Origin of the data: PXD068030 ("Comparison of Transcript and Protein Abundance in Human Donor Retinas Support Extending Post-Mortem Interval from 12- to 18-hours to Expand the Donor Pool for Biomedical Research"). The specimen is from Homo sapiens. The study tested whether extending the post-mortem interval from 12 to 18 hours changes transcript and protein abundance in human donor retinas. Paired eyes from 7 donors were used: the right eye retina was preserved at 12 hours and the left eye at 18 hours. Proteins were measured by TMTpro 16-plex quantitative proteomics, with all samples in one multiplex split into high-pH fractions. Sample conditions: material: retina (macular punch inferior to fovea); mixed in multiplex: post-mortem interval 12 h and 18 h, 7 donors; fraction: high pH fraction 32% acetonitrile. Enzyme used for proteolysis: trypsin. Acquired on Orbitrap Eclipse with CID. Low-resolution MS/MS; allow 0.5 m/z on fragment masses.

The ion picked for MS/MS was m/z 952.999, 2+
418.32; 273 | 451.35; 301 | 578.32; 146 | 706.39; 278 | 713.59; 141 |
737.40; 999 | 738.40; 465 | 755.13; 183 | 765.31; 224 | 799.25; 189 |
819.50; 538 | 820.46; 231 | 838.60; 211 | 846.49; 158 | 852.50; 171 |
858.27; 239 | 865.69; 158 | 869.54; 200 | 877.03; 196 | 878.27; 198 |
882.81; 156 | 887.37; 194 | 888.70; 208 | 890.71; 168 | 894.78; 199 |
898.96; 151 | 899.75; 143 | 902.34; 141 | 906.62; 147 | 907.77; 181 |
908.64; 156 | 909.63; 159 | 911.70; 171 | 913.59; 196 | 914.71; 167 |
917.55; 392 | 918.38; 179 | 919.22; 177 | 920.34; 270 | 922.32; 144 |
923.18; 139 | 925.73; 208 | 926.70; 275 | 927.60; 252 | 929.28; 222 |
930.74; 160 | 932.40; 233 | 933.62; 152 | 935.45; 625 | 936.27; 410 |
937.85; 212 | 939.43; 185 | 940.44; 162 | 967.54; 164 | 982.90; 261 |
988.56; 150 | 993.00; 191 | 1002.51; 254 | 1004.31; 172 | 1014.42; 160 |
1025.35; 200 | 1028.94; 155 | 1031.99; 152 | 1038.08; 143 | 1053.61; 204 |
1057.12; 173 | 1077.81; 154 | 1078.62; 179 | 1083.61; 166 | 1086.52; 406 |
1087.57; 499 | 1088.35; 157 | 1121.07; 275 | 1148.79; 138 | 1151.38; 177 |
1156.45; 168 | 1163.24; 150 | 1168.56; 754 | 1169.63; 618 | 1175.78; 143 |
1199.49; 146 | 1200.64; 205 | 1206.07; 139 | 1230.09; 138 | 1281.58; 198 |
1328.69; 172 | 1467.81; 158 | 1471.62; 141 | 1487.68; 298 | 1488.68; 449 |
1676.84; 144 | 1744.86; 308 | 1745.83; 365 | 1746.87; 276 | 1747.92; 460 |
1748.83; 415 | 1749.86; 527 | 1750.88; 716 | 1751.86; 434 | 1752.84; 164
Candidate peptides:
- [TMTpro]-LC[Carbamidomethyl]QIFSDLNATYR (prob. 0.90)
PTMs: a TMTpro tag on the N-terminus and carbamidomethylation on C2; Formula: C78[13C]7H134N20[15N]2O25S; Monoisotopic mass: 1903.9787 Da; Cleavages seen: 7 of 12; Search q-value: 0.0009; Source protein: U2 snRNP-associated SURP motif-containing protein (U2SURP, O15042); Protein positions: 623-635; Organism: Homo sapiens; Measured neutral mass: 1903.983 Da; Order taken from the database: L8-R13
Peak assignments: {"737.40": "y_6", "852.50": "y_7", "939.43": "y_8", "1086.52": "y_9", "1199.49": "y_10", "1487.68": "y_12", "418.32": "b_1", "578.32": "b_2", "706.39": "b_3", "819.50": "b_4", "1053.61": "b_6", "1168.56": "b_7", "738.40": "y_6 13C", "820.46": "b_4 13C", "1169.63": "b_7 13C"}